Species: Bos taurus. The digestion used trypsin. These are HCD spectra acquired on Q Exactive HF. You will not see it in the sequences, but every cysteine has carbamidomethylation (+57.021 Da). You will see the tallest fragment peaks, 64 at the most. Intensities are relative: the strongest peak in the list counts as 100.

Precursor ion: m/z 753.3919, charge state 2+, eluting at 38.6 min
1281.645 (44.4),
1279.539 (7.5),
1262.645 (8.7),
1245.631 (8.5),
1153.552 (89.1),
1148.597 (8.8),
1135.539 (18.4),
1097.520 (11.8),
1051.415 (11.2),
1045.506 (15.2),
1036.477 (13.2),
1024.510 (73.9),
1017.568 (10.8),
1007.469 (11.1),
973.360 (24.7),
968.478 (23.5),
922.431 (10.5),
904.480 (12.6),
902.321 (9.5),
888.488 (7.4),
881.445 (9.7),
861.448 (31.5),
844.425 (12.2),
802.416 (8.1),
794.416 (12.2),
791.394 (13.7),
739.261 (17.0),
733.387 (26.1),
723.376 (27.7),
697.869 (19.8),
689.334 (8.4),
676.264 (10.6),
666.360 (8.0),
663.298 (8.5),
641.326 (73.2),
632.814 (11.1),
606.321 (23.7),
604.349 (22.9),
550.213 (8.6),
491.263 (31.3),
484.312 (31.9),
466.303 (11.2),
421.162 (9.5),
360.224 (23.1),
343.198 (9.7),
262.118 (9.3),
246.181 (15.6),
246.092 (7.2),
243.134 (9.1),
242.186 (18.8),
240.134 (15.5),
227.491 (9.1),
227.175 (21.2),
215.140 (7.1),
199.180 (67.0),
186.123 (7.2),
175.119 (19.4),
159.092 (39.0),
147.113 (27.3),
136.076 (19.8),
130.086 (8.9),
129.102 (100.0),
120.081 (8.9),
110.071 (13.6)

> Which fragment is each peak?
  147.113 y1 +K
  246.181 y2 +V
  360.224 y3 +N
  491.263 y4 +M
  604.349 y5 +L
  733.387 y6 +E
  861.448 y7 +Q
  1024.510 y8 +Y
  1153.552 y9 +E
  1281.645 y10 +K
  641.326 y10²⁺
  697.869 y11²⁺ +L
  129.102 y1-H2O
  130.086 y1-NH3
  343.198 y3-NH3
  844.425 y7-NH3
  1135.539 y9-H2O
  632.814 y10-NH3²⁺
  215.140 int. EL-CO
  242.186 int. LK
  243.134 int. EL
  246.092 int. MN
  550.213 int. EYQE
  136.076 Y immonium

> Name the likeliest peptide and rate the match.
[-17.0265]-QLKEYQELMNVK
Probability: 90%
Not ruled out: none found

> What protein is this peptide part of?
Keratin 84 (KRT84, F1N362), residues 436 to 447.

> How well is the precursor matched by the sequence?
From the calculated m/z, 753.3871, an error of +6.4 ppm follows.

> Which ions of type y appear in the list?
y1, y2, y3, y4, y5, y6, y7, y8, y9, y10 and y11.

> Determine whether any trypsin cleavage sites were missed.
Count: 1. Location: after K3.